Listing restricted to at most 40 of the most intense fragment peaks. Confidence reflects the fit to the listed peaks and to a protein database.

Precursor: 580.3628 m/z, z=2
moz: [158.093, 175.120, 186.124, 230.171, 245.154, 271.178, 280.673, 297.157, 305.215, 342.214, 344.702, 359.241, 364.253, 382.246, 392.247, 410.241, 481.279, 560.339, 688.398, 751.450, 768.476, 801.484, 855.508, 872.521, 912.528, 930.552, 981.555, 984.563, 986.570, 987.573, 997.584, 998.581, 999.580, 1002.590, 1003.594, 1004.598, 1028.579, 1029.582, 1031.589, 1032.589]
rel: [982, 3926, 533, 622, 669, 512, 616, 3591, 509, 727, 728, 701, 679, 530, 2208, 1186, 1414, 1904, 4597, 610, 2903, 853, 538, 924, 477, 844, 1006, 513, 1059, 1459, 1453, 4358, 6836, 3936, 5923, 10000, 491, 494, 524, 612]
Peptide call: [TMTpro]-SPAQIALR (confidence 99%)
Modified residues: a TMTpro tag on the N-terminus | Molecular formula: C45[13C]7H91N13[15N]2O14 | Precursor mass error: +5.6 ppm | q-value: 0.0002 | From protein: Aldo-keto reductase family 1, member C19 (Akr1c19, G3X9Y6) | Location: 251-258 | Species: Mus musculus | Observed mass: 1158.711 Da
Marked peaks:
ion	m/z
y1-NH3	158.093
y1	175.120
y2-NH3	271.178
internal-PAQ	297.157
tag ion	305.215
y3-NH3	342.214
y3	359.241
a1	364.253
b1	392.247
internal-PAQI	410.241
internal-PAQIA	481.279
b3	560.339
b4	688.398
y7-NH3	751.450
y7	768.476
b5	801.484
b6	872.521

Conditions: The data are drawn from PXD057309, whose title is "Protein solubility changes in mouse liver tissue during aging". Species sampled: Mus musculus. Conditions of this sample: run type: fraction series; material: liver; fraction: 40. The protease used was trypsin. The peptide ions were fragmented by HCD; the mass spectrometer was Orbitrap Exploris 480.